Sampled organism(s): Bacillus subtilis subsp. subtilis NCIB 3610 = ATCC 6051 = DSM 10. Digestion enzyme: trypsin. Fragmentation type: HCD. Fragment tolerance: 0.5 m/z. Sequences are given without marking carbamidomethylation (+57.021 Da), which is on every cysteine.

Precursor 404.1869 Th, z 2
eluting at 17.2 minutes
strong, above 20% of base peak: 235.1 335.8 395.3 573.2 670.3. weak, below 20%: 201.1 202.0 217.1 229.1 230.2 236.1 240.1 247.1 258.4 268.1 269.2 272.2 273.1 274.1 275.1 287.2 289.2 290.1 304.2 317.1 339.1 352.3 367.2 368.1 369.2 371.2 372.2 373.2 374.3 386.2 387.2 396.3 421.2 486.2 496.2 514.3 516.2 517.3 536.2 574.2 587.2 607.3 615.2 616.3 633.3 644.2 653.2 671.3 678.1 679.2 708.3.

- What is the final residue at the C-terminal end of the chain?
  R = arginine.

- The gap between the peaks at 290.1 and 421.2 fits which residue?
  Taking the difference yields 131.1, in agreement with methionine (M), residue mass 131.0.

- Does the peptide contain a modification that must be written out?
  Negative.

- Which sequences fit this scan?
  VTADMDR
Match confidence: 99%
Could also be: -

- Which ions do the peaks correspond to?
  290.1 y2, 421.2 y3, 607.3 y5, 708.3 y6, 201.1 b2, 633.3 b6, 615.2 b6-18, 395.3 p-18^2, 616.3 b6-18 M+1

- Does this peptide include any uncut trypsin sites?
  No.